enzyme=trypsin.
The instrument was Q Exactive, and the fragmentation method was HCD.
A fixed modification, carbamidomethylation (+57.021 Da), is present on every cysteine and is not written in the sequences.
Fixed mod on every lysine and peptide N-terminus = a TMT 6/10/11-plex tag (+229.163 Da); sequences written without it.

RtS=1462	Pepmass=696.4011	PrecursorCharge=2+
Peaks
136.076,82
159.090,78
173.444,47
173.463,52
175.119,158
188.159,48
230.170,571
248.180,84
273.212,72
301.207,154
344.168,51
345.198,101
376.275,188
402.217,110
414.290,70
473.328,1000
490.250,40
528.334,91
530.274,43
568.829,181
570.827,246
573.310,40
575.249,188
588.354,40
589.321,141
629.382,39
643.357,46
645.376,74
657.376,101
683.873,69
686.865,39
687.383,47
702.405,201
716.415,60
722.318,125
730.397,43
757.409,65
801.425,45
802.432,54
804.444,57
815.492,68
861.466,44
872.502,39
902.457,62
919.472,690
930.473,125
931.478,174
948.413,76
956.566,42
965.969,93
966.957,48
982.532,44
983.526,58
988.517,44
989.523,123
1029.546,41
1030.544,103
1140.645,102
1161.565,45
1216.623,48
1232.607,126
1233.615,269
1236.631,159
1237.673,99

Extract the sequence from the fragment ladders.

The precursor, m/z 696.4011 with charge state 2+, has neutral mass 1390.788 Da.

Stepping through the y ions from the C-terminus, beginning from water plus a proton (19.018):
y1 376.275: +357.257 = K(+229.16)
y2 473.328: +97.053 = P
y3 588.354: +115.026 = D
Remaining mass between the last y ion and MH+: 803.44 = a stretch that the mass alone does not identify

Series: b; read from: N-terminus; start: a proton (1.007):
b1 301.207: +300.200 = A with the terminal +229.16
b2 414.290: +113.083 = L/I
b3 528.334: +114.044 = N
b4 657.376: +129.042 = E
b5 804.444: +147.068 = F
b6 919.472: +115.028 = D
From the last b ion to the whole peptide (MH+, less water): 454.31 = a gap, perhaps K(+229.16) + P

The sequence assigned to this spectrum is ALNEFDPK, and its computed mass is 1390.786 Da. Note that the steps do not separate L from I.

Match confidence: confident
What each peak is: y2 (473.328), b6 (919.472), intact tag (230.170), y1 (376.275), b1 (301.207), b4 (657.376), b3 (528.334), a1 (273.212), b2 (414.290), b5 (804.444), y3 (588.354), a4 (629.382)